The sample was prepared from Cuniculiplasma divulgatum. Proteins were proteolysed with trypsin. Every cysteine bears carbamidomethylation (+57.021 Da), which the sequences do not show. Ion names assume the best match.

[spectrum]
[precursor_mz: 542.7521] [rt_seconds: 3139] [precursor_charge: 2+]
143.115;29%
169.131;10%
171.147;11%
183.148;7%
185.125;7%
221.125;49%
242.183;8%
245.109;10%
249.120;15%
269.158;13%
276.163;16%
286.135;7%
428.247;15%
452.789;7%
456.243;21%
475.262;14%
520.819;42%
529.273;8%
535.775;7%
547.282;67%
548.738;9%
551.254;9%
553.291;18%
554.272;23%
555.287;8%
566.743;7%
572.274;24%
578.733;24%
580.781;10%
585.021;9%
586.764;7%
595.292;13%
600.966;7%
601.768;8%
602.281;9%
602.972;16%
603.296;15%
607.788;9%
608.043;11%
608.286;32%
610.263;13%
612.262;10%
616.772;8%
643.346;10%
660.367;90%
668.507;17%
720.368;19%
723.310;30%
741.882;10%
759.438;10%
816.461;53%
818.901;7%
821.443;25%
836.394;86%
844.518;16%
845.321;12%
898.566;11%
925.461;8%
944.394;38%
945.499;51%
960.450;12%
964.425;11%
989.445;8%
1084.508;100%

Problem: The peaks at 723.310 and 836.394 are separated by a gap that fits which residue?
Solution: Observed difference: 113.084. Matching residue: leucine or isoleucine (L/I). Residue mass: 113.084.

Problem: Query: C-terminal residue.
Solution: Arginine, symbol R.

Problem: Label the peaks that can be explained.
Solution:
mz,ion
551.254,y4
608.286,y5
723.310,y6
836.394,y7
249.120,b2
221.125,a2
1084.508,prec

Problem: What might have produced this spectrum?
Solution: TFIDGFNDR
Reliability: 90%
Next best: none close

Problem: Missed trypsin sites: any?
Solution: Missed sites: 0.

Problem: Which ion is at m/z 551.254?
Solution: The peak at m/z 551.254 comes from y4, that is, the last 4 residues (FNDR), charge 1+.

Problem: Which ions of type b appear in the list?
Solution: b2.

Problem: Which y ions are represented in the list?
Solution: y4, y5, y6 and y7.